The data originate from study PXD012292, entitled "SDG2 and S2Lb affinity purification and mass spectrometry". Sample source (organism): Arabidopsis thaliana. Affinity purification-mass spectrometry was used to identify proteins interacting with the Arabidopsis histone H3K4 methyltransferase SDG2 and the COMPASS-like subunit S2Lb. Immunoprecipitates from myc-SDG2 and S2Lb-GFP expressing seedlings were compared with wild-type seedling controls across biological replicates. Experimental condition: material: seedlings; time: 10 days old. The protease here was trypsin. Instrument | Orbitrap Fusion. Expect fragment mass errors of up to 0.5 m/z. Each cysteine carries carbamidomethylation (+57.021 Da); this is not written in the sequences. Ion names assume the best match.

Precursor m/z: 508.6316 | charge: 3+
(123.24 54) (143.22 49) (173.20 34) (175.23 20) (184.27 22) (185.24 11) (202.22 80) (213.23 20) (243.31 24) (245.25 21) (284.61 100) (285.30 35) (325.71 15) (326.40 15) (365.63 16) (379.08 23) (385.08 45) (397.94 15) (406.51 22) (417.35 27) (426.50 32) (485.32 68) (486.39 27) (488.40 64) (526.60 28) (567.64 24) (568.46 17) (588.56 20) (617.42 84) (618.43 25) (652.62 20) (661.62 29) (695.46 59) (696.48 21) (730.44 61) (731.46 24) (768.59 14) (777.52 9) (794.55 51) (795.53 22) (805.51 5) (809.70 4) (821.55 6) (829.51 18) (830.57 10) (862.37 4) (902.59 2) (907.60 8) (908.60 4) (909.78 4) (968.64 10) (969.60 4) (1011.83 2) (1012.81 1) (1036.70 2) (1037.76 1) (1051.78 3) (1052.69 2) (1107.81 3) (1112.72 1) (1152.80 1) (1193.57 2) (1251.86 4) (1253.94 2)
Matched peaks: 175.23 [y(1)], 243.31 [b(4)²⁺], 365.63 [y(6)²⁺], 397.94 [b(7)²⁺], 406.51 [y(7)-H2O²⁺], 417.35 [y(3)], 485.32 [b(4)], 486.39 [b(4) isotope], 488.40 [y(4)], 617.42 [y(5)], 618.43 [y(5) isotope], 695.46 [b(6)], 696.48 [b(6) isotope], 730.44 [y(6)], 731.46 [y(6) isotope], 777.52 [b(7)-NH3], 794.55 [b(7)], 795.53 [b(7) isotope], 829.51 [y(7)], 830.57 [y(7) isotope], 907.60 [b(8)], 908.60 [b(8) isotope], 1036.70 [b(9)], 1037.76 [b(9) isotope], 1107.81 [b(10)], 1152.80 [y(10)]
Top hit: KDQLPLVLEALER
Posterior probability: 99%
Modifications: none
Theoretical neutral mass: 1522.8719 Da
Intensity explained: 47%
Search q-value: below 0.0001
Neutral mass: 1522.873 Da
Residues the ladder does not order: K1-Q3, P5-L6, L11-E12